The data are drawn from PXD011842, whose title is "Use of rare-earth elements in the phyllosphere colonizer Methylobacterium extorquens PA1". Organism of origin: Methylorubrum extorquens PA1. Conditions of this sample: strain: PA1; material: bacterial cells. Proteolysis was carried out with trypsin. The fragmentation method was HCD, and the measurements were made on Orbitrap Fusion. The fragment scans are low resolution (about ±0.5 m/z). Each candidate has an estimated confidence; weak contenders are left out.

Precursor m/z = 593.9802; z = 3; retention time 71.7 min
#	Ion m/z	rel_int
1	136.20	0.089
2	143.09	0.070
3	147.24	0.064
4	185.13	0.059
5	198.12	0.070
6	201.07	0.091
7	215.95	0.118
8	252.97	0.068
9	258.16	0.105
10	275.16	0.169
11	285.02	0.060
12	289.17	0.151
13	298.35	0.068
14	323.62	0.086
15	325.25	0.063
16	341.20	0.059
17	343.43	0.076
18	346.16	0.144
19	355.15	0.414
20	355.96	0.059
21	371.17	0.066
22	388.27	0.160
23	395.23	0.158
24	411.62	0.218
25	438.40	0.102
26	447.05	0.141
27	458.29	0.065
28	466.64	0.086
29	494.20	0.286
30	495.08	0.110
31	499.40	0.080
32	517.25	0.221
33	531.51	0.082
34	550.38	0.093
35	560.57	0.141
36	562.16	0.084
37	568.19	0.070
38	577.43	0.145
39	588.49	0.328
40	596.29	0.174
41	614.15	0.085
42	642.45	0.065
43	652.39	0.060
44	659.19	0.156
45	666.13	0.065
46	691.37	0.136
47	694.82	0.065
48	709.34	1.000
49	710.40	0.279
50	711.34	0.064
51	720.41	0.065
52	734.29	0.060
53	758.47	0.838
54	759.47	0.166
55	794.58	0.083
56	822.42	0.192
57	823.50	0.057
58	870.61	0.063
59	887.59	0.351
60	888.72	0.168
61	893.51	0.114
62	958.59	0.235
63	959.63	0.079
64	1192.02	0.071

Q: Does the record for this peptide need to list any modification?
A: No.

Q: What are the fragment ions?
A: y1 +K = 147.24, y3 +GA = 275.16, y4 +L = 388.27, y5 +E = 517.25, y6 +A = 588.49, y8 +GL = 758.47, y9 +E = 887.59, y10 +A = 958.59, b2 +HD = 252.97, b4 +AA = 395.23, b4++ = 198.12, b5 +V = 494.20, b6++ +T = 298.35, b7 +N = 709.34, b7++ = 355.15, b8 +L = 822.42, b8++ = 411.62, b9 +A = 893.51, b9++ = 447.05, y2-NH3 = 201.07, y3-NH3 = 258.16, y4-NH3 = 371.17, y5-H2O = 499.40, b6-H2O = 577.43, b7-H2O = 691.37, b9-H2O++ = 438.40, b11-H2O++ = 531.51, b5 iso1 = 495.08, b7 iso1 = 710.40, y8 iso1 = 759.47, b8 iso1 = 823.50, y9 iso1 = 888.72, y10 iso1 = 959.63

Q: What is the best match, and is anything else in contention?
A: HDAAVTNLAEGLAELGAK (confidence 99%)